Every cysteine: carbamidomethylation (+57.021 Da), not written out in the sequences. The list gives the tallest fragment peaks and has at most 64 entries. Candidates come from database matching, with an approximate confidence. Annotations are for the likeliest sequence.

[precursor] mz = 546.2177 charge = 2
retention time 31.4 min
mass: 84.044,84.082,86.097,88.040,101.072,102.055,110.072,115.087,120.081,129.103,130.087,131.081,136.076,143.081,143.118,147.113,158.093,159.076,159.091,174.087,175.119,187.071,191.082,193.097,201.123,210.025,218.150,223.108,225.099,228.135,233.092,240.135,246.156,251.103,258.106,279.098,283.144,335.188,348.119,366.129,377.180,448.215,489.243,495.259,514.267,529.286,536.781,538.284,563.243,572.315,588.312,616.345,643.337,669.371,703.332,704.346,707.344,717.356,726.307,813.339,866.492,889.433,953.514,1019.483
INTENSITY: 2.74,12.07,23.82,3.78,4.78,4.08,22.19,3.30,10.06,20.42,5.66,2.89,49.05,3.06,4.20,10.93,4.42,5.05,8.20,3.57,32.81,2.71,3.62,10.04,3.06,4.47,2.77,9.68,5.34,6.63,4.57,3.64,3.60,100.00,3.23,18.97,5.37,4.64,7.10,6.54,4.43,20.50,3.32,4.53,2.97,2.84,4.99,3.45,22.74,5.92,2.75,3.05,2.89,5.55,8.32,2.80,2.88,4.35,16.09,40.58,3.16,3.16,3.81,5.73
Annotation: 175.119 = y1 +R, 377.180 = y3 +SD, 448.215 = y4 +A, 563.243 = y5 +D, 726.307 = y6 +Y, 813.339 = y7 +S, 279.098 = b2 +DY, 366.129 = b3 +S, 158.093 = y1-NH3, 348.119 = b3-H2O, 88.040 = a1, 251.103 = a2, 131.081 = internal-AS-CO, 159.076 = internal-AS, 187.071 = internal-DA, 136.076 = imm(Y)
Candidate: DYSYDASDR
Confidence in the match: very high, 99%
Also possible: nothing close
PTMs: none
Theoretical neutral mass: 1090.4203 Da
Share of listed intensity explained: 54%
Bond coverage: 6 of 8
Protein: Uncharacterized protein (Esi_0046_0088, D7G1X6)
Residues: 138-146
Order not fixed by the main ion series: D1-Y2, S7-D8

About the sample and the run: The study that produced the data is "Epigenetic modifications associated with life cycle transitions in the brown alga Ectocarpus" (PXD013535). Derived from Ectocarpus siliculosus. Recorded for this sample: strain: Ec32; material: histones from isolated nuclei; extract: acid-extracted histones, SDS-PAGE gel band, protease digest. Protein cleavage by trypsin. Note that the data were acquired on Q Exactive HF-X with HCD fragmentation.